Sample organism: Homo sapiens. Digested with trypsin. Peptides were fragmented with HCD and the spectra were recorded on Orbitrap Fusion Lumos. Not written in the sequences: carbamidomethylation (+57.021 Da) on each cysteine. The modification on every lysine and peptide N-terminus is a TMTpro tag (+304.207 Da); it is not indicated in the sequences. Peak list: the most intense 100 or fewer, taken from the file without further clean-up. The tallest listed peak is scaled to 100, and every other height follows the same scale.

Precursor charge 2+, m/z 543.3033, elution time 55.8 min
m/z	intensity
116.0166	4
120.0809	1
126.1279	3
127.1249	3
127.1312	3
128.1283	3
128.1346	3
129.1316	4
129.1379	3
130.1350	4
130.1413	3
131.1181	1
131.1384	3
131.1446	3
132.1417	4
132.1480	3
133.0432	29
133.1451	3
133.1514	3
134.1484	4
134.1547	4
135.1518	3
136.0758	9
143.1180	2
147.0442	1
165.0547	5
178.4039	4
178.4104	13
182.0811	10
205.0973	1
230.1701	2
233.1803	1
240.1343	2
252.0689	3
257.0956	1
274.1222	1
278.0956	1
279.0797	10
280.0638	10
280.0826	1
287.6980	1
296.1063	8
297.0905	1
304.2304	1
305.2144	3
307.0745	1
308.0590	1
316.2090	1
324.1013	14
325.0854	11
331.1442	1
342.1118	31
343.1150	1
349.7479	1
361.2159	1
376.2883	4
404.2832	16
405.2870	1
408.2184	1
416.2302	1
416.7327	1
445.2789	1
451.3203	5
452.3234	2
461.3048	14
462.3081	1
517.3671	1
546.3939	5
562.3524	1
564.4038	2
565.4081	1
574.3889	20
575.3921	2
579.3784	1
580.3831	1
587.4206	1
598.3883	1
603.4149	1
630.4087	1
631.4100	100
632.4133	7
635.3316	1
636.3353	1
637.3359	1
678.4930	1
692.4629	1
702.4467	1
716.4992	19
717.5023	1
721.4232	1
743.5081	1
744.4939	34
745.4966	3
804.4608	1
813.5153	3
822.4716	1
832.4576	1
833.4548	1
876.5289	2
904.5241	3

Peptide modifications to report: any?
No, none.

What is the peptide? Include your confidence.
VGLGICY
Reliability: 0.99

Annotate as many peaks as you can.
126.1279  tag reporter
127.1249  tag reporter
127.1312  tag reporter
128.1283  tag reporter
128.1346  tag reporter
129.1316  tag reporter
129.1379  tag reporter
130.1350  tag reporter
130.1413  tag reporter
131.1384  tag reporter
131.1446  tag reporter
132.1417  tag reporter
132.1480  tag reporter
133.0432  immonium C(cam)
133.1451  tag reporter
133.1514  tag reporter
134.1484  tag reporter
134.1547  tag reporter
135.1518  tag reporter
136.0758  immonium Y
182.0811  y1
274.1222  int. IC
305.2144  cleaved tag
324.1013  y2-H2O
331.1442  int. GIC
342.1118  y2
343.1150  y2 M+1
376.2883  a1
404.2832  b1
405.2870  b1 M+1
461.3048  b2
462.3081  b2 M+1
546.3939  a3
574.3889  b3
575.3921  b3 M+1
603.4149  a4
631.4100  b4
632.4133  b4 M+1
716.4992  a5
717.5023  a5 M+1
744.4939  b5
745.4966  b5 M+1
876.5289  a6
904.5241  b6

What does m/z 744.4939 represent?
m/z 744.4939 is due to b5, that is, the first 5 residues (VGLGI), charge 1+.

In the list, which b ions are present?
b1, b2, b3, b4, b5 and b6.

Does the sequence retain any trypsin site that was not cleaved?
No site was missed.

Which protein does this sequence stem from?
Omega-amidase NIT2 (NIT2, Q9NQR4), residues 148 to 154.